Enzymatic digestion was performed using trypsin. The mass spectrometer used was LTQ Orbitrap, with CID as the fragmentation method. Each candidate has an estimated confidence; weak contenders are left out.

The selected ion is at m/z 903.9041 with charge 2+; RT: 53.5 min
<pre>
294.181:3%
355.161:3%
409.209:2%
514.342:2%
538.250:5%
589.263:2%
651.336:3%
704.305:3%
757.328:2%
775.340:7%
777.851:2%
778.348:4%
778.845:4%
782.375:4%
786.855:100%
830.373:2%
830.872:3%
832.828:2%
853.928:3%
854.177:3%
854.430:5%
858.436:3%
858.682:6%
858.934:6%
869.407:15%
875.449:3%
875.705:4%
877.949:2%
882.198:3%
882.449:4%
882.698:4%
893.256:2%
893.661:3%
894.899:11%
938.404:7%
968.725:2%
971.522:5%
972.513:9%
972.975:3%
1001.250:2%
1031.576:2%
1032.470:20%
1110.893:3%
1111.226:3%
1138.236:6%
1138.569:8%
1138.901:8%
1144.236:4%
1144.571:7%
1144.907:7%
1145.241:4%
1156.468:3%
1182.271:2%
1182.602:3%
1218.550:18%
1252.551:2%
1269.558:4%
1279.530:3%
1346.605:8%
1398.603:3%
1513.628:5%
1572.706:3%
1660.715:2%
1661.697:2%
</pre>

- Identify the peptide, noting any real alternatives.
    FSPEQWYSMIEDFK, probability 0.99

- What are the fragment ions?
  786.855 (y12++), 1032.470 (y8), 1218.550 (y9), 869.407 (y7), 894.899 (precursor-H2O++), 1346.605 (y10), 775.340 (b6), 938.404 (b7), 538.250 (y4), 1513.628 (b12), 778.845 (y12-NH3++ M+1), 1269.558 (b10), 782.375 (y6), 778.348 (y12-NH3++), 1156.468 (b9), 1398.603 (b11), 355.161 (internal-PEQ), 1572.706 (y12), 651.336 (y5), 294.181 (y2), 830.872 (y13++ M+1), 704.305 (internal-PEQWY), 589.263 (b5), 409.209 (y3), 777.851 (y12-H2O++), 830.373 (y13++), 757.328 (b6-H2O)